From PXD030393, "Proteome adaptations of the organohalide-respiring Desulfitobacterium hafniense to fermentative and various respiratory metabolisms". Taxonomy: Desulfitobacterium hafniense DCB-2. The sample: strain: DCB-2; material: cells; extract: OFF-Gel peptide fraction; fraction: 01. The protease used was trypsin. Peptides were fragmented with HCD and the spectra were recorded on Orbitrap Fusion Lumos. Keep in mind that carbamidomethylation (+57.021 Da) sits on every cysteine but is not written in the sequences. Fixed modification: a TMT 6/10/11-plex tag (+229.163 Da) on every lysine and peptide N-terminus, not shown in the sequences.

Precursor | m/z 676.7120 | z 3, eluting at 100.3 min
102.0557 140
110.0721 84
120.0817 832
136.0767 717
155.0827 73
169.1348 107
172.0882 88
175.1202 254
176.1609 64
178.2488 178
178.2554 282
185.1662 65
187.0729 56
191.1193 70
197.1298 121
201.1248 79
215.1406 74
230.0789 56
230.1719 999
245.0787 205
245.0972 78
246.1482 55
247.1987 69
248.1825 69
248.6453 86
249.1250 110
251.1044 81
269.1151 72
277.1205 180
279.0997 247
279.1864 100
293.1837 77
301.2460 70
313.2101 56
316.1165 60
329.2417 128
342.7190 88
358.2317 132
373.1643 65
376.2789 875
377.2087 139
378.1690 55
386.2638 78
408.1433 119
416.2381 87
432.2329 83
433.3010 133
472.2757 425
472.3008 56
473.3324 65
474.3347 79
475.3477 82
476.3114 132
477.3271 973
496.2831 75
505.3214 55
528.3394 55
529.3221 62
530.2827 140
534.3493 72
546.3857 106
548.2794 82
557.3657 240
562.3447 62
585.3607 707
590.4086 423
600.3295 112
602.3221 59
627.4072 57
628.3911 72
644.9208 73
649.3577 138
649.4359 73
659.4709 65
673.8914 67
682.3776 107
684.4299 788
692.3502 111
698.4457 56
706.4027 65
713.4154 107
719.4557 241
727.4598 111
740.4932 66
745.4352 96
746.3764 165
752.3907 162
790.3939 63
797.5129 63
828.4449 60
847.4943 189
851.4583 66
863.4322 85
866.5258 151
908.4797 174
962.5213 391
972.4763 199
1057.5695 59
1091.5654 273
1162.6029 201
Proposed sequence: QNIVYDEAFEITK
Probability correct: 99%
PTMs: only the fixed ones | Error: +7.9 ppm | Matched intensity: 60% | Protein match: Abortive phage infection protein C-terminal domain-containing protein (Dhaf_2826, B8FXD1) | Taxon: Desulfitobacterium hafniense | Order not fixed by the main ion series: none
Identified fragments: 376.2789 -> y1; 477.3271 -> y2; 590.4086 -> y3; 719.4557 -> y4; 866.5258 -> y5; 358.2317 -> b1; 472.2757 -> b2; 585.3607 -> b3; 684.4299 -> b4; 847.4943 -> b5; 962.5213 -> b6; 1091.5654 -> b7; 1162.6029 -> b8; 557.3657 -> a3; 197.1298 -> internal-IT-H2O; 215.1406 -> internal-IT; 245.0787 -> internal-DE; 249.1250 -> internal-FE-CO; 251.1044 -> internal-YD-CO; 277.1205 -> internal-FE; 279.0997 -> internal-YD; 316.1165 -> internal-DEA; 378.1690 -> internal-VYD; 408.1433 -> internal-YDE; 102.0557 -> immonium E; 120.0817 -> immonium F; 136.0767 -> immonium Y; 230.1719 -> cleaved tag